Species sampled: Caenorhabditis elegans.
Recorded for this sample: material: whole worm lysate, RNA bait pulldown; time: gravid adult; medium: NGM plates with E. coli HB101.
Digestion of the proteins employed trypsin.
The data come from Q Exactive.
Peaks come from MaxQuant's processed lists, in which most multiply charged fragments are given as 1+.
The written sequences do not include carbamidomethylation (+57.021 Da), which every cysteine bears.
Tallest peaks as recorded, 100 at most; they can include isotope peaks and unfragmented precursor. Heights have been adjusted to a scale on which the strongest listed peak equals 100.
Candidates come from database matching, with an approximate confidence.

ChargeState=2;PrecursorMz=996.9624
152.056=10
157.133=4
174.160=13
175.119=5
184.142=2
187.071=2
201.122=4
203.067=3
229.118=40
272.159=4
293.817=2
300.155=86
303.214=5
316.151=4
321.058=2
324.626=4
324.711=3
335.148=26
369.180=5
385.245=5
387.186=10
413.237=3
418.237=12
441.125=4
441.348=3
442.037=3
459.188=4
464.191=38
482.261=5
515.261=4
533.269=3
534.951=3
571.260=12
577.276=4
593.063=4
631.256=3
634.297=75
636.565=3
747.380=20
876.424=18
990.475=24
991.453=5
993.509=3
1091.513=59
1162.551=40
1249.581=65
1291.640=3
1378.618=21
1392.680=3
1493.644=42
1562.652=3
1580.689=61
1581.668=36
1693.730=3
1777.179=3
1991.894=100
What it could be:
1. IDALSDESATNEIGIECR	99%
Modifications: only the fixed ones
Theoretical neutral mass: 1991.9106 Da
Precursor error: -0.2 ppm
From protein: Nop domain-containing protein (nol-58, O45012)
Protein positions: 370-387
Protein's organism: Caenorhabditis elegans
Neutral mass: 1991.910 Da
Order not fixed by the main ion series: I1-D2
Labelled peaks: y1 (175.12), int. DA (187.07), a2 (201.12), int. SD (203.07), b2 (229.12), a3 (272.16), b3 (300.16), int. LSD (316.15), y2 (335.15), a4 (385.25), int. DALS (387.19), b4 (413.24), y3 (464.19), b5-H2O (482.26), y4 (577.28), y5 (634.30), y6 (747.38), y7 (876.42), y8 (990.48), y9 (1091.51), y10 (1162.55), y11 (1249.58), y12 (1378.62), y13 (1493.64), y14 (1580.69)